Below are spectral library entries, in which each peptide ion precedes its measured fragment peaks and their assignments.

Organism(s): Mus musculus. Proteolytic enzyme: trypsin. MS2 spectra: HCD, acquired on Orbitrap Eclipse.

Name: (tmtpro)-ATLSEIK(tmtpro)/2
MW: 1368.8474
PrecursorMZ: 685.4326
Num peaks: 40
181.602 86
230.170 34
232.177 16
305.215 37 cleaved tag
310.198 8
348.257 30 a1+
376.252 78 b1+
388.289 9
451.320 100 y1+
459.288 8 b2-H2O+
477.300 71 b2+
510.650 8
562.389 24 a3+
564.404 28 y2+
572.373 17 b3-H2O+
578.309 8
590.384 54 b3+
649.337 8
676.427 18 precursor-H2O++
677.415 37 b4+
693.448 27 y3+
778.462 9 a5+
780.479 63 y4+
788.447 24 b5-H2O+
806.458 85 b5+
891.546 13 a6+
893.562 22 y5+
919.543 68 b6+
946.412 9
994.610 33 y6+
1065.651 24
1137.676 9
1140.689 19
1159.577 8
1197.721 11
1208.720 57
1209.719 95
1212.729 58
1214.739 75
1215.738 90
Assignment confidence: very likely, 90%
Alternative assignments: (tmtpro)-ATISEIK(tmtpro) - long shot, 5%